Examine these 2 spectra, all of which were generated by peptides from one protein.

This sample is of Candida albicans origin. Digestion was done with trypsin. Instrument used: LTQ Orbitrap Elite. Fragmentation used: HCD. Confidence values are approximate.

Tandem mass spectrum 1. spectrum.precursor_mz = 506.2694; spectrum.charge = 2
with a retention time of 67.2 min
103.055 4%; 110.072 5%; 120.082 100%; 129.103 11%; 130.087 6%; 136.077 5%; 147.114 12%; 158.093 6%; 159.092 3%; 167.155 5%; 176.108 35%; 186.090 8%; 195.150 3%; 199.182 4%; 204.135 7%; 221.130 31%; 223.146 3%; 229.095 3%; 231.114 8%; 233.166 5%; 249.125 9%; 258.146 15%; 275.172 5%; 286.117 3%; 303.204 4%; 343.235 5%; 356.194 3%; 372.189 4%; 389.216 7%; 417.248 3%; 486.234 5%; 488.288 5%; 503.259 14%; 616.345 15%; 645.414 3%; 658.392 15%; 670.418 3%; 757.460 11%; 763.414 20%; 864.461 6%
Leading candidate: FTFLNNGAK (high)
Ion assignments:
103.055 4% "none"; 110.072 5% "none"; 120.082 100% "imm(F)"; 129.103 11% "y1-H2O"; 130.087 6% "y1-NH3"; 136.077 5% "none"; 147.114 12% "y1"; 158.093 6% "none"; 159.092 3% "none"; 167.155 5% "none"; 176.108 35% "none"; 186.090 8% "none"; 195.150 3% "none"; 199.182 4% "none"; 204.135 7% "none"; 221.130 31% "a2"; 223.146 3% "none"; 229.095 3% "int. NN"; 231.114 8% "b2-H2O"; 233.166 5% "none"; 249.125 9% "b2"; 258.146 15% "y3-NH3"; 275.172 5% "y3"; 286.117 3% "int. NNG"; 303.204 4% "none"; 343.235 5% "none"; 356.194 3% "none"; 372.189 4% "y4-NH3"; 389.216 7% "y4"; 417.248 3% "none"; 486.234 5% "y5-NH3"; 488.288 5% "none"; 503.259 14% "y5"; 616.345 15% "y6"; 645.414 3% "none"; 658.392 15% "none"; 670.418 3% "none"; 757.460 11% "none"; 763.414 20% "y7"; 864.461 6% "y8"

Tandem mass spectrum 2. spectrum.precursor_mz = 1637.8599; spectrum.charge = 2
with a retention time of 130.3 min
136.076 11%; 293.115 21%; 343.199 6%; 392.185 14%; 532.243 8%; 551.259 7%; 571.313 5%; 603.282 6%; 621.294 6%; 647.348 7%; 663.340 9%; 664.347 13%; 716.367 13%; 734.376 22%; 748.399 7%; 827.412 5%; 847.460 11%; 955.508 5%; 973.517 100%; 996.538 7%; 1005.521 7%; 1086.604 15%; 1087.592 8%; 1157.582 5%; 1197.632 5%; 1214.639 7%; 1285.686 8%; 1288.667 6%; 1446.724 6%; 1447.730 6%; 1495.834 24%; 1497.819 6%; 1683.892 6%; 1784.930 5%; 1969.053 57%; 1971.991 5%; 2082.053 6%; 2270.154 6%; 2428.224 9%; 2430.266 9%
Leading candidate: YEVLSAAIGTSTLPSTSTPLAQIPGATSHLYK (fairly high)
Ion assignments:
136.076 11% "imm(Y)"; 293.115 21% "b2"; 343.199 6% "int. LSAA"; 392.185 14% "b3"; 532.243 8% "none"; 551.259 7% "int. PGATSH"; 571.313 5% "none"; 603.282 6% "none"; 621.294 6% "none"; 647.348 7% "y5"; 663.340 9% "b6"; 664.347 13% "none"; 716.367 13% "b7-H2O"; 734.376 22% "b7"; 748.399 7% "y6"; 827.412 5% "none"; 847.460 11% "b8"; 955.508 5% "y9-H2O"; 973.517 100% "y9"; 996.538 7% "none"; 1005.521 7% "b10"; 1086.604 15% "y10"; 1087.592 8% "none"; 1157.582 5% "none"; 1197.632 5% "y11-NH3"; 1214.639 7% "y11"; 1285.686 8% "y12"; 1288.667 6% "b13-H2O"; 1446.724 6% "none"; 1447.730 6% "none"; 1495.834 24% "y14"; 1497.819 6% "none"; 1683.892 6% "y16"; 1784.930 5% "y17"; 1969.053 57% "y19"; 1971.991 5% "b20-H2O"; 2082.053 6% "none"; 2270.154 6% "none"; 2428.224 9% "y24"; 2430.266 9% "none"

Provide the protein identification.
Cytochrome b-c1 complex subunit 2, mitochondrial (QCR2, P83782).

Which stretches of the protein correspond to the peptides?
FTFLNNGAK (54-62), YEVLSAAIGTSTLPSTSTPLAQIPGATSHLYK (254-285).

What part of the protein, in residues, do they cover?
41 of 374 amino acid residues (11%).